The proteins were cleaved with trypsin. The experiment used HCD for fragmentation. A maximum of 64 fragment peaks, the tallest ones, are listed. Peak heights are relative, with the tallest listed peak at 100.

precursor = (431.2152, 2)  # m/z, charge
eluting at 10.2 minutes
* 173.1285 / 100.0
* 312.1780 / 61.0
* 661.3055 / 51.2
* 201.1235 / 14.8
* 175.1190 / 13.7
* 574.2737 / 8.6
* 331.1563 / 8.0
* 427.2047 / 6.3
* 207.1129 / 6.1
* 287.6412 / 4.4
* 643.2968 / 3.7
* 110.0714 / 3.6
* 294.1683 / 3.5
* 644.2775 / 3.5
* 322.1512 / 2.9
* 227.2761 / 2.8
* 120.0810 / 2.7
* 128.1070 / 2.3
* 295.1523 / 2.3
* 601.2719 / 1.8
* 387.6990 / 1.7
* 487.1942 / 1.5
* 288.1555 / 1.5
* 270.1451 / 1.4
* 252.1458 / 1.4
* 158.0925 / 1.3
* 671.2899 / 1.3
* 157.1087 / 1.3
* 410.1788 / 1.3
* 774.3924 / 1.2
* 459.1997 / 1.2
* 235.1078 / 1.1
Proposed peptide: SLSFDHR [secure]
Mods: none
Theoretical neutral mass: 860.4141 Da
Intensity explained: 97%
Observed mass: 860.416 Da
Peptide ends: one end was not made by the enzyme
Assignments:
a2	173.1285
y2	312.1780
y5	661.3055
b2	201.1235
y1	175.1190
y4	574.2737
y5^2+	331.1563
y3	427.2047
int. SF-28	207.1129
y4^2+	287.6412
y5-18	643.2968
imm H	110.0714
y2-18	294.1683
y5-17	644.2775
y5-18^2+	322.1512
imm F	120.0810
y2-17	295.1523
y6^2+	387.6990
int. SFDH	487.1942
b3	288.1555
b3-18	270.1451
y1-17	158.0925
y1-18	157.1087
y3-17	410.1788
y6	774.3924
int. SF	235.1078